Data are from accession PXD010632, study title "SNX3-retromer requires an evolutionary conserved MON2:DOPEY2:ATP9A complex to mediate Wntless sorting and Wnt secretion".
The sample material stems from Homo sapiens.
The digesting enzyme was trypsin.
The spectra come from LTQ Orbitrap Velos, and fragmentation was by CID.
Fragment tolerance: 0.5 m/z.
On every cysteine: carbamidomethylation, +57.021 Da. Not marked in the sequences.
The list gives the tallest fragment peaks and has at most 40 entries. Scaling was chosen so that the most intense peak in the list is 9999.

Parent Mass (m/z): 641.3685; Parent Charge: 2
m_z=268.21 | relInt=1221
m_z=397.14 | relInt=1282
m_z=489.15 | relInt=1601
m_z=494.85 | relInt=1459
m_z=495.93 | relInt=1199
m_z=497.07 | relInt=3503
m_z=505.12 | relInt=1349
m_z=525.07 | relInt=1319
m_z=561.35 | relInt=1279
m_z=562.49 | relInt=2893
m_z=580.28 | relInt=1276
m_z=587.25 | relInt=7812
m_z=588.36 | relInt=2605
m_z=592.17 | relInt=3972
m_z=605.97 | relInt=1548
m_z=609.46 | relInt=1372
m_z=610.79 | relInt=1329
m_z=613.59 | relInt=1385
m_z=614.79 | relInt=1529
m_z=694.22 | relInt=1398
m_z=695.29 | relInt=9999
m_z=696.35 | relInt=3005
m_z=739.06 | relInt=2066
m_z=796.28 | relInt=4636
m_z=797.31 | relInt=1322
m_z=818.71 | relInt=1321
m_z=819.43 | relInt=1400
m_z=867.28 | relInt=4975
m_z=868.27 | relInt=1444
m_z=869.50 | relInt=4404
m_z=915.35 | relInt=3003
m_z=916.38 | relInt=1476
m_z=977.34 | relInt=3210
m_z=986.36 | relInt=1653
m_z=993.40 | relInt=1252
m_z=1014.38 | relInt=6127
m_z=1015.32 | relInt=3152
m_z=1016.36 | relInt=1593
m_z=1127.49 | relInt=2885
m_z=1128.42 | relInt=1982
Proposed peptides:
- R(+10)TIAQDYGVLK(+8), 0.98
Calculated mass: 1280.7208 Da
Precursor mass error: +1.3 ppm
Backbone bonds with an ion: 4 of 10
Taxon: Homo sapiens
Order not fixed by the main ion series: R1-Q5, Y7-G8, V9-L10
Ion assignments: 268.21 -> y2+ or b2+, 580.28 -> b5+, 587.25 -> y5+, 588.36 -> y5+ isotope, 695.29 -> b6+, 696.35 -> b6+ isotope, 915.35 -> b8+, 916.38 -> b8+ isotope, 1014.38 -> y9+ or b9+, 1127.49 -> b10+, 1128.42 -> b10+ isotope